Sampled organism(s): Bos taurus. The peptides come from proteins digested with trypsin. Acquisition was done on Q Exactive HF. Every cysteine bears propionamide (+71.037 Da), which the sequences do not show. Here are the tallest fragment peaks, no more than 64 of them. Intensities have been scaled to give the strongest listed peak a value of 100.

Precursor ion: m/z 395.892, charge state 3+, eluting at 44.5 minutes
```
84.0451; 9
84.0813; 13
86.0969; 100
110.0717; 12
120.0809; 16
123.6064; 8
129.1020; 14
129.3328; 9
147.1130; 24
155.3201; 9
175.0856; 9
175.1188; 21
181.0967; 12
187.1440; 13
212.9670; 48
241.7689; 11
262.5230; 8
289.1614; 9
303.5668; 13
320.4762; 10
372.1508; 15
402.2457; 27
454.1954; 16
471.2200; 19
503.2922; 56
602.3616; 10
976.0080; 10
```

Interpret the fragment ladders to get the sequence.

Precursor neutral mass is 1184.654 Da (m/z 395.892, charge state 3+).

Series: y; read from: C-terminus; start: water plus a proton (19.018):
y1 175.1188: +156.1010 = R
y2 289.1614: +114.0426 = N
y3 402.2457: +113.0843 = L/I
y4 503.2922: +101.0465 = T
y5 602.3616: +99.0694 = V
Between the last y ion and the whole peptide (MH+): 583.30 = an unresolved gap

In the b series, reading runs from the N-terminus and begins at a proton (1.007):
b 372.1508: +371.1435 = an unresolved gap
b 471.2200: +99.0692 = V

Across the two ladders, b 471.2200 to the complement of y 602.3616: 113.09 = L/I

These singly charged ions give only part of the sequence: (371.1435 Da)VLVTLNR. Leu and Ile weigh the same, so both are written L.

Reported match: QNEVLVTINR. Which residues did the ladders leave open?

371.1435: QNE, 371.144 by calculation
Peptide mass: 1184.651 Da (calculated).

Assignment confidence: 99%
Assigned peaks:
mz,ion
175.1188,y1
289.1614,y2
402.2457,y3
503.2922,y4
602.3616,y5
372.1508,b3
471.2200,b4
454.1954,b4-17
84.0451,immonium E-18
86.0969,immonium L/I